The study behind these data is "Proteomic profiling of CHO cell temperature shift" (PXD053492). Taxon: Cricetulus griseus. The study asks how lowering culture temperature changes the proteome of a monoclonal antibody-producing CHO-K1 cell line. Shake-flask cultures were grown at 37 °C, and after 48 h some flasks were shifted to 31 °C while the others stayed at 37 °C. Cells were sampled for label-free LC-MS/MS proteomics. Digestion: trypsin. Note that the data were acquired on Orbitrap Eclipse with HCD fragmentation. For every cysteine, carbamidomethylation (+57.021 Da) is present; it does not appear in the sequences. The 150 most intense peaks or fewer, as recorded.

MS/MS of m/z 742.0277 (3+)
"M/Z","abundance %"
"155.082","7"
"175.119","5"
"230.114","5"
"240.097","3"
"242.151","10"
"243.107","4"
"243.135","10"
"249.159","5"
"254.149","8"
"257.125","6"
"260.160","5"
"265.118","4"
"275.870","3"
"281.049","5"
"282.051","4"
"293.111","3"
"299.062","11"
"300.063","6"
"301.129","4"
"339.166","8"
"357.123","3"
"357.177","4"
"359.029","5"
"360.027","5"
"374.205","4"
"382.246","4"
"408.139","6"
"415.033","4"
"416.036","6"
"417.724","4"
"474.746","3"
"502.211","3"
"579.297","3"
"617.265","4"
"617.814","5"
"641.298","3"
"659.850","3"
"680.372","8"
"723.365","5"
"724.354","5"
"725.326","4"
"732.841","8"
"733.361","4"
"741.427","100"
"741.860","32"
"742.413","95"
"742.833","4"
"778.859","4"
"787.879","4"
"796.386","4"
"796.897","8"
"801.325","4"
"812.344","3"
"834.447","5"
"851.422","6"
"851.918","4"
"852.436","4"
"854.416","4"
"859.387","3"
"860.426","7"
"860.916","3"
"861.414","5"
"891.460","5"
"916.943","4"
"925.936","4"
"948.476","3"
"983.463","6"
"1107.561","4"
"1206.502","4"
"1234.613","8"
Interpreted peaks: 155.082 [b2+]; 242.151 [y2-H2O+]; 243.135 [y2-NH3+]; 254.149 [b3+]; 260.160 [y2+]; 357.177 [y3-NH3+]; 374.205 [y3+]; 382.246 [b4+]; 417.724 [b10++]; 474.746 [b12++]; 617.814 [b15++]; 680.372 [b8+]; 723.365 [b17-H2O++]; 787.879 [b18-NH3++]; 796.386 [b18++]; 834.447 [b10+]; 851.422 [b19-H2O++]; 851.918 [b19-H2O++ M+1]; 860.426 [b19++]; 891.460 [b11+]; 916.943 [b20-H2O++]; 925.936 [b20++]; 948.476 [b12+]; 1234.613 [b15+]
Proposed peptide: GPVKPSGGPGGGGTQTQQQMNQL
Estimated probability: 99%
Calculated mass: 2223.0702 Da | Mass error: -4.0 ppm | Share of listed intensity explained: 24% | Stretches of unproven order: G1-P2, P5-G8, P9-G10, G13-Q15, T16-Q18, Q22-L23